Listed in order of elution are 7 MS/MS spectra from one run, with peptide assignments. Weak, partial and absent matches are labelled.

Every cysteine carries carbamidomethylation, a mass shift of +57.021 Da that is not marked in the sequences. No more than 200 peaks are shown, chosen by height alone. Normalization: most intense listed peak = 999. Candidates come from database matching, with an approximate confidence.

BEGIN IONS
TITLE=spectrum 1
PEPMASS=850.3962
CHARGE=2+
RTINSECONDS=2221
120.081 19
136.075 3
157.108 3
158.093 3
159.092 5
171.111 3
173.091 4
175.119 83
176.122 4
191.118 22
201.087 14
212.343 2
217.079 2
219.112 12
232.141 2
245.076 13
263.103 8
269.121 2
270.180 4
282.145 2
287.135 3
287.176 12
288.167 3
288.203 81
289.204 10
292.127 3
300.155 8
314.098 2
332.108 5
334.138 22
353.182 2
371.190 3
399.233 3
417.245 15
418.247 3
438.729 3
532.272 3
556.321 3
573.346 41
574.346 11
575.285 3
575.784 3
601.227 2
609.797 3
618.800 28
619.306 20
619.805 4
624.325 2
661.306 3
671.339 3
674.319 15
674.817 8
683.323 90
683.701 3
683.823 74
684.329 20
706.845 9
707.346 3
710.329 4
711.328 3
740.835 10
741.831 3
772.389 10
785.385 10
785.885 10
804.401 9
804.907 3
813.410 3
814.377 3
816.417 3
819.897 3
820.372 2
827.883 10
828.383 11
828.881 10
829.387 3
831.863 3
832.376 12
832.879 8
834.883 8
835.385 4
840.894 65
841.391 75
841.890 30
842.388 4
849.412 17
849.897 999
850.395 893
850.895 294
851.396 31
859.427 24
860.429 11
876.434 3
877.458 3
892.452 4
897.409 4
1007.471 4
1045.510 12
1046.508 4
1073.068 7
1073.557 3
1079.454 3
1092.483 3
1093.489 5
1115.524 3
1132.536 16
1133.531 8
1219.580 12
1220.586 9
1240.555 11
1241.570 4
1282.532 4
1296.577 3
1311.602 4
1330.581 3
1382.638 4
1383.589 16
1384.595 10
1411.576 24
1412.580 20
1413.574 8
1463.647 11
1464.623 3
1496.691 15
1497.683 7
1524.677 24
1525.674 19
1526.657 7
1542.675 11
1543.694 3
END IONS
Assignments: y1 (175.119) | y2 (288.203) | y3 (417.245) | y4 (573.346) | y7++ (438.729) | y9++ (575.285) | y10++ (618.800) | y11++ (683.323) | y12++ (740.835) | y13++ (814.377) | b2 (219.112) | b3 (334.138) | b11 (1282.532) | b12 (1411.576) | y1-H2O (157.108) | y1-NH3 (158.093) | y3-H2O (399.233) | y4-NH3 (556.321) | y5-NH3 (671.339) | y6-NH3 (772.389) | y7-NH3 (859.427) | y8-NH3 (1045.510) | y9-NH3 (1132.536) | y10-NH3 (1219.580) | y10-H2O++ (609.797) | y11-H2O++ (674.319) | y12-NH3 (1463.647) | a2 (191.118) | int ES (217.079) | int DE (245.076) | int FD (263.103) | int DES-H2O (314.098) | int DES (332.108) | imm(F) (120.081) | imm(W) (159.092) | y1 M+1 (176.122) | y2 M+1 (289.204) | y3 M+1 (418.247) | y4 M+1 (574.346) | y9++ M+1 (575.784) | y10++ M+1 (619.306) | y10++ M+2 (619.805) | y11-H2O++ M+1 (674.817) | y11++ M+1 (683.823) | y11++ M+2 (684.329) | y7-NH3 M+1 (860.429) | y8-NH3 M+1 (1046.508) | y9-NH3 M+1 (1133.531) | y10-NH3 M+1 (1220.586) | b12 M+1 (1412.580) | b12 M+2 (1413.574)
Putative peptide: AFDESSWSTDRELR as its M+1 isotope - almost certain
Matched intensity: 23%; Bond coverage: 10 of 13; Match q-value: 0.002; Measured neutral mass: 1698.778 Da (M+1 peak); Stretches of unproven order: S6-W7, S8-D10

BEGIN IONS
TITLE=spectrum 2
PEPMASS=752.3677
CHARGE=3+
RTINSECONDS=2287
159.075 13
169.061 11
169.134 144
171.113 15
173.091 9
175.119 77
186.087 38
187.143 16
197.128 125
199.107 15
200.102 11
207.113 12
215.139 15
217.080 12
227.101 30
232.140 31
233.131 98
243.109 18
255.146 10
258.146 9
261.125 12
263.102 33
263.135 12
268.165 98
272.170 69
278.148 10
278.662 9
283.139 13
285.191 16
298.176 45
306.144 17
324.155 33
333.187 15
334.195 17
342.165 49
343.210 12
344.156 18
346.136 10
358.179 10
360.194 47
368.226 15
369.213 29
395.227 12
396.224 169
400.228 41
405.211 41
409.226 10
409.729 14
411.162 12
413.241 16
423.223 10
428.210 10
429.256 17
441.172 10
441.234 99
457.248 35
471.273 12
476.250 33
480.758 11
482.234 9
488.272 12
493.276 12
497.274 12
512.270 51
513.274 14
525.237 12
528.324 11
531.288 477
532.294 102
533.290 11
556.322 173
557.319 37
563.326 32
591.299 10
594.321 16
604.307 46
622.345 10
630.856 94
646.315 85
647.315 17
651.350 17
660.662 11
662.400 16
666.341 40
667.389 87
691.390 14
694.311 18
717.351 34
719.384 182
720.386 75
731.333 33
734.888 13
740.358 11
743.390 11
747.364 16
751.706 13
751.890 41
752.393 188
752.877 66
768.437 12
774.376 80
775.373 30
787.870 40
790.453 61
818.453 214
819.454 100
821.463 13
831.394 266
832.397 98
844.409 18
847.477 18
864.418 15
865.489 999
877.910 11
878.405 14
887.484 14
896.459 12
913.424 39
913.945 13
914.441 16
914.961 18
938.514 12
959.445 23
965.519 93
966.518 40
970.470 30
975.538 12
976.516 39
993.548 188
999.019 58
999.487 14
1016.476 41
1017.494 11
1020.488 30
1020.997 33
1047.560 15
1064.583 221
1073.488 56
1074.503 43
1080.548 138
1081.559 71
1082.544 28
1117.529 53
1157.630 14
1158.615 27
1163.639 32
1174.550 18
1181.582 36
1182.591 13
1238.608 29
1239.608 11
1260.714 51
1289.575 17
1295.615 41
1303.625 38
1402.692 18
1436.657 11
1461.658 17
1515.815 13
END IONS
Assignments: y1 (175.119) | y2 (232.140) | y3 (333.187) | y5 (531.288) | y6 (646.315) | y7 (717.351) | y8 (774.376) | y9 (831.394) | y10 (959.445) | y11 (1016.476) | y12 (1073.488) | y13 (1174.550) | y14 (1289.575) | y15 (1436.657) | b3 (358.179) | b4 (457.248) | b5 (556.322) | b5++ (278.662) | b6 (719.384) | b6++ (360.194) | b7 (818.453) | b7++ (409.729) | b8 (965.519) | b9 (1080.548) | b10 (1181.582) | b10++ (591.299) | b11 (1238.608) | b12 (1295.615) | a4 (429.256) | a5 (528.324) | a6 (691.390) | a7 (790.453) | int GGA (186.087) | int GGQ (243.109) | int TGGQ (344.156) | int NVVY (476.250) | int YVFD (525.237) | y5 M+1 (532.294) | y6 M+1 (647.315) | b6 M+1 (720.386) | y8 M+1 (775.373) | b7 M+1 (819.454) | y9 M+1 (832.397) | b8 M+1 (966.518) | b9 M+1 (1081.559) | b10 M+1 (1182.591) | b11 M+1 (1239.608)
Putative peptide: RSNVVYVFDTGGQGGADPTTGR as its M+1 isotope - almost certain
Matched intensity: 39%; Bond coverage: 18 of 21; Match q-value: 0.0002; Measured neutral mass: 2254.081 Da (M+1 peak); Stretches of unproven order: R1-N3, P18-T19

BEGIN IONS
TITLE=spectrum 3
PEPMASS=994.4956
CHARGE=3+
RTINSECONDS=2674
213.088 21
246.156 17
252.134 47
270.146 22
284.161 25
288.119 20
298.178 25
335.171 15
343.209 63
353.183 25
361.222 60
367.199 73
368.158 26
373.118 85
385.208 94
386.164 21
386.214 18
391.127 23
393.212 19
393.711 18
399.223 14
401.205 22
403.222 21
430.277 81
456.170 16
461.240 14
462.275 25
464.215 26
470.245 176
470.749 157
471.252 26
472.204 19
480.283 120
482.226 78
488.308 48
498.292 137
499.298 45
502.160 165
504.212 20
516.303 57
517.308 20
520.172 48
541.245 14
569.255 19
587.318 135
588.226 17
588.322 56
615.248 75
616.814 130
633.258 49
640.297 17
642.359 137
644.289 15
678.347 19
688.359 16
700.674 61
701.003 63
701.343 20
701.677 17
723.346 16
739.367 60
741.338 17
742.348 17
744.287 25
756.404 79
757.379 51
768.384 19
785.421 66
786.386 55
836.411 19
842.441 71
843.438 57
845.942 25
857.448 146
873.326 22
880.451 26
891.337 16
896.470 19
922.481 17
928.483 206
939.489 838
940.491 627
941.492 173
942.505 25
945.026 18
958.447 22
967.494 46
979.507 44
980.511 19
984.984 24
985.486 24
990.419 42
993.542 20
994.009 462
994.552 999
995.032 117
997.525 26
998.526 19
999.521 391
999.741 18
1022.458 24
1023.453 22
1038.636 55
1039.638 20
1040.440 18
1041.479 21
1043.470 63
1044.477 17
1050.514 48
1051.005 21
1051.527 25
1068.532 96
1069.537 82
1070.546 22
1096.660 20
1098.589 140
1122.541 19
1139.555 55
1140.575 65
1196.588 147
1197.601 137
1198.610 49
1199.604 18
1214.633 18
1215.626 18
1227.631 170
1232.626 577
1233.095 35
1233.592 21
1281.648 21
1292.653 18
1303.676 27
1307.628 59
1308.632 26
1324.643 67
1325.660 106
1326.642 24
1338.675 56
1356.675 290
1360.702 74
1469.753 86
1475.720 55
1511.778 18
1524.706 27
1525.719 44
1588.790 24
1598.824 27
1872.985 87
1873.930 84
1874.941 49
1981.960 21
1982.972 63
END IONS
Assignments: y3 (361.222) | y5 (587.318) | y6 (688.359) | y7 (785.421) | y7++ (393.212) | y8 (842.441) | y9 (939.489) | y9++ (470.245) | y10 (1068.532) | y11 (1139.555) | y12 (1196.588) | y13 (1324.643) | y20 (1981.960) | b4 (403.222) | b5 (516.303) | b9 (896.470) | b10 (997.525) | y3-H2O (343.209) | y7-NH3 (768.384) | y9-NH3 (922.481) | y9-H2O++ (461.240) | y10-H2O (1050.514) | y11-NH3 (1122.541) | y13-NH3 (1307.628) | b3-H2O (284.161) | b4-H2O (385.208) | b5-H2O (498.292) | b10-H2O (979.507) | a5 (488.308) | int PGP (252.134) | int PAT (270.146) | int ASE (288.119) | int PGPT (353.183) | int PATP (367.199) | int QGAE (386.164) | int PSASE (472.204) | int PDPAT (482.226) | b4-H2O M+1 (386.214) | y7++ M+1 (393.711) | y9++ M+1 (470.749) | y9++ M+2 (471.252) | b5-H2O M+1 (499.298) | b5 M+1 (517.308) | y5 M+1 (588.322) | y8 M+1 (843.438) | y9 M+1 (940.491) | y9 M+2 (941.492) | b10-H2O M+1 (980.511) | b10 M+1 (998.526) | b10 M+2 (999.521) | y10 M+1 (1069.537) | y10 M+2 (1070.546) | y12 M+1 (1197.601) | y12 M+2 (1198.610) | y12 M+3 (1199.604) | y13-NH3 M+1 (1308.632) | y20 M+1 (1982.972)
Putative peptide: TVTTLPDPATPSASESVQGAEPGPTPESVR as its M+3 isotope - highly likely
Matched intensity: 43%; Bond coverage: 14 of 29; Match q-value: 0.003; Measured neutral mass: 2980.465 Da (M+3 peak); Stretches of unproven order: T1-T4, P6-A9, P11-V17, P26-E27, S28-R30

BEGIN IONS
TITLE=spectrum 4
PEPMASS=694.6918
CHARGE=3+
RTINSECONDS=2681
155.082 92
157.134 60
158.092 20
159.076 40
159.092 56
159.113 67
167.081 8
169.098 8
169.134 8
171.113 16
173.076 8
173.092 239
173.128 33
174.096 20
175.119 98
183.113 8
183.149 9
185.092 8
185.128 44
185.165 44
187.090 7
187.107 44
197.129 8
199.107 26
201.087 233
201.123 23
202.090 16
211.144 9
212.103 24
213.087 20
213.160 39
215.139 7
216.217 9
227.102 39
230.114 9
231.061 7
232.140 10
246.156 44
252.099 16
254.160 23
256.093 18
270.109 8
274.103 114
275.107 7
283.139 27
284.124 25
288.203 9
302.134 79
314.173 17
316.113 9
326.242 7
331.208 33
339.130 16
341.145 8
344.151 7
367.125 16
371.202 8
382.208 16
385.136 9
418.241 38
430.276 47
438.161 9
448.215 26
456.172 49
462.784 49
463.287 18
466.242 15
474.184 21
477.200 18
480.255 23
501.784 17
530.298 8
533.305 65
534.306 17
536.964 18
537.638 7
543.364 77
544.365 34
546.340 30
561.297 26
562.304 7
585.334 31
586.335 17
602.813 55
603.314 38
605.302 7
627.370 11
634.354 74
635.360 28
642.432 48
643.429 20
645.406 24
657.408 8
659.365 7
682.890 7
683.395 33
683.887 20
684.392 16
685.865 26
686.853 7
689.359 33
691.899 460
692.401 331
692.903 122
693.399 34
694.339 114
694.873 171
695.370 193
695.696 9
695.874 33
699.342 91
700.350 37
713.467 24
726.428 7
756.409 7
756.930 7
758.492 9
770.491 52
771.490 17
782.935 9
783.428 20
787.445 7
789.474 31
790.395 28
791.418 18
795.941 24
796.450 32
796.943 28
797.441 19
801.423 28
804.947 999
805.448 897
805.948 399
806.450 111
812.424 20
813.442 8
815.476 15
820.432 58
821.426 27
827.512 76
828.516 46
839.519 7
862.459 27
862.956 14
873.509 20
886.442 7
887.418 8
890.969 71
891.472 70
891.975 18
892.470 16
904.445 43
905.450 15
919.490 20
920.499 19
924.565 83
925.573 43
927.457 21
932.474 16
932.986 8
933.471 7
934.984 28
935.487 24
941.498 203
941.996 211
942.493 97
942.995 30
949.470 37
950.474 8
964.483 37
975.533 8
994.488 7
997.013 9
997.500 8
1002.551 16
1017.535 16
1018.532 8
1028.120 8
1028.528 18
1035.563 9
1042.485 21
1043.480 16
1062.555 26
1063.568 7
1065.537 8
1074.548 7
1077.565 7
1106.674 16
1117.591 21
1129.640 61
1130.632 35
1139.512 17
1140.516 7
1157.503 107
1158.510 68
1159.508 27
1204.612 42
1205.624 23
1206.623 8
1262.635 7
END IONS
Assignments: y1 (175.119) | y2 (288.203) | y5 (533.305) | y6 (634.354) | y7 (820.432) | y8 (919.490) | y10 (1129.640) | y12++ (691.899) | y14++ (804.947) | y15++ (862.459) | y16++ (890.969) | y17++ (941.498) | b2 (201.087) | b3 (302.134) | b5 (474.184) | b12 (1262.635) | y1-NH3 (158.092) | y12-H2O++ (682.890) | y12-NH3++ (683.395) | y14-H2O++ (795.941) | y18-H2O++ (997.013) | y18-NH3++ (997.500) | b3-H2O (284.124) | b4-H2O (341.145) | b5-H2O (456.172) | a2 (173.092) | int TG (159.076) | int SL-CO (173.128) | int SL-H2O (183.113) | int PL-CO (183.149) | int DP-CO (185.092) | int LV-CO (185.165) | int PE-CO (199.107) | int SL (201.123) | int PL (211.144) | int DP (213.087) | int LV (213.160) | int PE (227.102) | int PR (254.160) | int TGD-H2O (256.093) | int GDP (270.109) | int TGD (274.103) | int PEPR (480.255) | imm(W) (159.092) | a2 M+1 (174.096) | b2 M+1 (202.090) | int TGD M+1 (275.107) | y5 M+1 (534.306) | y6 M+1 (635.360) | y12++ M+1 (692.401) | y12++ M+2 (692.903) | y12++ M+3 (693.399) | y14-H2O++ M+1 (796.450) | y14++ M+1 (805.448) | y14++ M+2 (805.948) | y14++ M+3 (806.450) | y15++ M+1 (862.956) | y16++ M+1 (891.472) | y16++ M+2 (891.975) | y16++ M+3 (892.470) | y8 M+1 (920.499) | y17++ M+1 (941.996) | y17++ M+2 (942.493) | y17++ M+3 (942.995)
Putative peptide: AETGDPEPRPLVWTGTSLR - almost certain
Matched intensity: 62%; Bond coverage: 12 of 18; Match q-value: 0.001; Measured neutral mass: 2081.054 Da; Stretches of unproven order: A1-E2, P6-E7, P8-R9, P10-L11, G15-S17

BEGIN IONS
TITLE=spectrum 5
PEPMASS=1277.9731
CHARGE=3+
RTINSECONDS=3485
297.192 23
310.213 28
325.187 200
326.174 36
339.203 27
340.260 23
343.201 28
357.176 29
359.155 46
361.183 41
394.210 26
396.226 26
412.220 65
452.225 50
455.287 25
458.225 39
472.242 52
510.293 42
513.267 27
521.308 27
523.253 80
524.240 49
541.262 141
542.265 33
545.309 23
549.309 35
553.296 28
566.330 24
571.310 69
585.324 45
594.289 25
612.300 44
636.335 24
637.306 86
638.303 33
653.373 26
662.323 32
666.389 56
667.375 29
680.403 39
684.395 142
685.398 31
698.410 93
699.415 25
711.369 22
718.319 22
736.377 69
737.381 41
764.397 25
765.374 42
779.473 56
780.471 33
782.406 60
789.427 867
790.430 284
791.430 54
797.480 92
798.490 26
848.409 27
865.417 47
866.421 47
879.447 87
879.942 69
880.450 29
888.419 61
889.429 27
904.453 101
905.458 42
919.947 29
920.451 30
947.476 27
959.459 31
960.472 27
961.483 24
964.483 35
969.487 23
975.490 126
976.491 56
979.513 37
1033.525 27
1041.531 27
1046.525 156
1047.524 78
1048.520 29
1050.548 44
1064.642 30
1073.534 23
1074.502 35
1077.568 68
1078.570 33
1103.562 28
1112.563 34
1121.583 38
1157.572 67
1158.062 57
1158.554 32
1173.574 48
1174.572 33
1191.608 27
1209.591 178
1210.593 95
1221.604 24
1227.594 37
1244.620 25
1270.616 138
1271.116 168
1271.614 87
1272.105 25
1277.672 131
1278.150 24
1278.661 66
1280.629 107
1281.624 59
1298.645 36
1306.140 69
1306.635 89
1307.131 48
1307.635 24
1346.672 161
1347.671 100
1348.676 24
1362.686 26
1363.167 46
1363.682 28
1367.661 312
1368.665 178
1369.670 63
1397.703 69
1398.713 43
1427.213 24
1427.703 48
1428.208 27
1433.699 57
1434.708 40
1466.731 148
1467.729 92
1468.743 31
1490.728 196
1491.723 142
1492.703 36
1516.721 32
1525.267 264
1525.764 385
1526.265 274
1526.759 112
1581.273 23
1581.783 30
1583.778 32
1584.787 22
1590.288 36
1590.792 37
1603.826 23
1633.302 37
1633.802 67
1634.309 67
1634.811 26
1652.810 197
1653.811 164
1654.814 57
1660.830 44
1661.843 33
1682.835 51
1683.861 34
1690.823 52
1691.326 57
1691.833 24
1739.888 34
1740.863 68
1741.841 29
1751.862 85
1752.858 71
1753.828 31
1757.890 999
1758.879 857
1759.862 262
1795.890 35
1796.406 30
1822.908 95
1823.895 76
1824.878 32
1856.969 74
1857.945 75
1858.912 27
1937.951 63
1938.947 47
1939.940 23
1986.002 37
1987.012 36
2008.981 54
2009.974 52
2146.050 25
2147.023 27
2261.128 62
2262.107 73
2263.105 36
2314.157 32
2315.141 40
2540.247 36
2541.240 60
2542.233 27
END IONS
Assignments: y3 (361.183) | y5 (545.309) | y7 (789.427) | y8 (904.453) | y9 (975.490) | y10 (1046.525) | y11 (1209.591) | y12 (1280.629) | y13 (1367.661) | y14 (1466.731) | y15 (1652.810) | y16 (1751.862) | y18 (1937.951) | y18++ (969.487) | y20 (2146.050) | y20++ (1073.534) | y22 (2314.157) | y22++ (1157.572) | y24 (2540.247) | y24++ (1270.616) | y25++ (1306.140) | y26++ (1362.686) | y27++ (1427.213) | y29++ (1525.267) | y31++ (1633.302) | y36+++ (1244.620) | b4 (339.203) | b6 (566.330) | b7 (653.373) | b8 (782.406) | b9 (879.447) | b18 (1822.908) | b19++ (947.476) | b20 (2008.981) | y29-NH3++ (1516.721) | y30-NH3++ (1581.273) | y36-NH3++ (1857.945) | b6-NH3 (549.309) | b7-NH3 (636.335) | b8-H2O (764.397) | b8-NH3 (765.374) | int PLN (325.187) | int EPV (326.174) | int ADAV (357.176) | int APLN (396.226) | int PLNS (412.220) | int PVELA (510.293) | int PLNSE (541.262) | int PLNSE M+1 (542.265) | y7 M+1 (790.430) | y7 M+2 (791.430) | b9 M+1 (880.450) | y8 M+1 (905.458) | y9 M+1 (976.491) | y10 M+1 (1047.524) | y10 M+2 (1048.520) | y11 M+1 (1210.593) | y24++ M+1 (1271.116) | y24++ M+2 (1271.614) | y12 M+1 (1281.624) | y25++ M+1 (1306.635) | y25++ M+2 (1307.131) | y25++ M+3 (1307.635) | y13 M+1 (1368.665) | y13 M+2 (1369.670) | y27++ M+1 (1427.703) | y27++ M+2 (1428.208) | y14 M+1 (1467.729) | y14 M+2 (1468.743) | y29++ M+1 (1525.764) | y29++ M+2 (1526.265) | y29++ M+3 (1526.759) | y30-NH3++ M+1 (1581.783) | y31++ M+1 (1633.802) | y31++ M+2 (1634.309) | y31++ M+3 (1634.811) | y15 M+1 (1653.811) | y15 M+2 (1654.814) | y16 M+1 (1752.858) | y18 M+1 (1938.947) | y18 M+2 (1939.940) | b20 M+1 (2009.974) | y22 M+1 (2315.141) | y24 M+1 (2541.240) | y24 M+2 (2542.233)
Putative peptide: VAAPLNSEPVELAPEPAHADAVWVSAYAADPFAIDAR as its M+1 isotope - about even; alternatively VAAPLN[+0.9840]SEPVELAPEPAHADAVWVSAYAADPFAIDAR - about even
The extra dalton could be deamidation or an isotope peak.
Measured neutral mass: 3830.897 Da (M+1 peak)

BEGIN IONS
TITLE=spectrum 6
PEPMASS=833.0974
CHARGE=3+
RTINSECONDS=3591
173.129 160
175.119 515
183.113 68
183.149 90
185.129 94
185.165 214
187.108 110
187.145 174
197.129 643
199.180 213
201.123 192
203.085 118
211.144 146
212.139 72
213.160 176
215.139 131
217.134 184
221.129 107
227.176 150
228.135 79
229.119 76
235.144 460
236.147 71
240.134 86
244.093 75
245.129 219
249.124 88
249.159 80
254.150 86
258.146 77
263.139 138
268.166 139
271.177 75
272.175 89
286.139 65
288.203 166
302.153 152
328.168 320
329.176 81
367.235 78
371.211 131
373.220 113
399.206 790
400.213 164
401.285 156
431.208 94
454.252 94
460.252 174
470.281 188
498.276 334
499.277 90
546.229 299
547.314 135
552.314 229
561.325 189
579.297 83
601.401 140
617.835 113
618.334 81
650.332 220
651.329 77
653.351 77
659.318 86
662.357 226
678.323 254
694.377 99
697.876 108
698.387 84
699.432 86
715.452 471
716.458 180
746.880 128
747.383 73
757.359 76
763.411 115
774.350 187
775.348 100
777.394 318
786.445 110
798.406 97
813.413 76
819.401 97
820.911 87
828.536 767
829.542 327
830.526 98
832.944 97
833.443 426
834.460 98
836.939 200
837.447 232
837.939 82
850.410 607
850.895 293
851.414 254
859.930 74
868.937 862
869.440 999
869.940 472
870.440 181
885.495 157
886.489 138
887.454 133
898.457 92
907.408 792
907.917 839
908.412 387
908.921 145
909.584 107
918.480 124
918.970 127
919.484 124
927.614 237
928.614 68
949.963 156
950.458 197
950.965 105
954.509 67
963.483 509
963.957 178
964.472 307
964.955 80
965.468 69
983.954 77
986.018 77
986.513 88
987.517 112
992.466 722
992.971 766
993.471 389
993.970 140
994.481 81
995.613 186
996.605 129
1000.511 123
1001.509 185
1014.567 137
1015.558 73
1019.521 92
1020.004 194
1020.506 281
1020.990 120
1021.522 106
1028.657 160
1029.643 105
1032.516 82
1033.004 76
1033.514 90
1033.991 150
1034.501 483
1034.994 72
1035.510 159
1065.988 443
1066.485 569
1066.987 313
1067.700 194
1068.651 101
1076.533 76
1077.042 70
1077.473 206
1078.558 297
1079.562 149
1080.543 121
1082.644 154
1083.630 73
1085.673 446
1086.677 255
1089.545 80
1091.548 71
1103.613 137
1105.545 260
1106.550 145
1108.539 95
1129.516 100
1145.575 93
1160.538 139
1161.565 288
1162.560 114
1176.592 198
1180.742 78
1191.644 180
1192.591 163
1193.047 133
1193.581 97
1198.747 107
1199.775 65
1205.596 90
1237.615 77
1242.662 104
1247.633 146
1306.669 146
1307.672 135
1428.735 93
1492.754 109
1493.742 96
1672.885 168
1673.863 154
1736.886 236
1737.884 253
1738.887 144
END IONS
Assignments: y1 (175.119) | y4 (579.297) | y5 (650.332) | y6 (763.411) | y9 (1078.558) | y10 (1191.644) | y11 (1306.669) | y12 (1492.754) | y12++ (746.880) | y14 (1736.886) | y14++ (868.937) | y15++ (918.480) | y17++ (1019.521) | b2 (263.139) | y7-CH4SO (786.445) | y9-CH4SO (1014.567) | y14-CH4SO++ (836.939) | y14-H2O++ (859.930) | y17-CH4SO++ (987.517) | b2-H2O (245.129) | a2 (235.144) | a2 M+1 (236.147) | y5 M+1 (651.329) | y12++ M+1 (747.383) | y14-CH4SO++ M+1 (837.447) | y14++ M+1 (869.440) | y14++ M+2 (869.940) | y14++ M+3 (870.440) | y9 M+1 (1079.562) | y11 M+1 (1307.672) | y14 M+1 (1737.884) | y14 M+2 (1738.887)
Putative peptide: YVPVMAVPFWDIDLSIAEM[+15.9949]KR as its M+1 isotope - almost certain
Matched intensity: 19%; Bond coverage: 12 of 20; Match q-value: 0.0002; Measured neutral mass: 2496.270 Da (M+1 peak); Stretches of unproven order: Y1-V2, P3-V4, M5-A6, P8-F9, D13-S15, E18-K20

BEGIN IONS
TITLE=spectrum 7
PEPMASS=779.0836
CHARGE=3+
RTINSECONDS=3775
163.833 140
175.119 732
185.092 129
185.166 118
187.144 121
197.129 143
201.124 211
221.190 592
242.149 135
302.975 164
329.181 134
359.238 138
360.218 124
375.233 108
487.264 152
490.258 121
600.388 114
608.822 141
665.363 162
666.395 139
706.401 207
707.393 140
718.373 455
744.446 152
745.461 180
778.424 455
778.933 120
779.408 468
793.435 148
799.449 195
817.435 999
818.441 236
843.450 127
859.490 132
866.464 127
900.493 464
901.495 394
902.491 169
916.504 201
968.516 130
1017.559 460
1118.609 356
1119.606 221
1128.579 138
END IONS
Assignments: y1 (175.119) | y3 (375.233) | y4 (490.258) | y6 (718.373) | y7 (817.435) | y8 (916.504) | y9 (1017.559) | y10 (1118.609) | y13-NH3++ (707.393) | int SL (201.124) | int LQ (242.149) | int SLQ (329.181) | y7 M+1 (818.441) | y10 M+1 (1119.606)
Putative peptide: M[+15.9949]VESLQISAQLTTVVEVDVTR as its M+1 isotope - highly likely
Matched intensity: 43%; Bond coverage: 8 of 20; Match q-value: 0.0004; Measured neutral mass: 2334.229 Da (M+1 peak); Stretches of unproven order: M1-L11, E16-V17, V19-T20

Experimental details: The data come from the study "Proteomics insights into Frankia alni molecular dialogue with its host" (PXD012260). The sample material stems from Frankia alni ACN14a. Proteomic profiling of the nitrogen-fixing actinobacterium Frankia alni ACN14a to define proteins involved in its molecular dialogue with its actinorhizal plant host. Conditions of this sample: strain: ACN14a. Proteins were proteolysed with trypsin. Acquisition instrument: Q Exactive.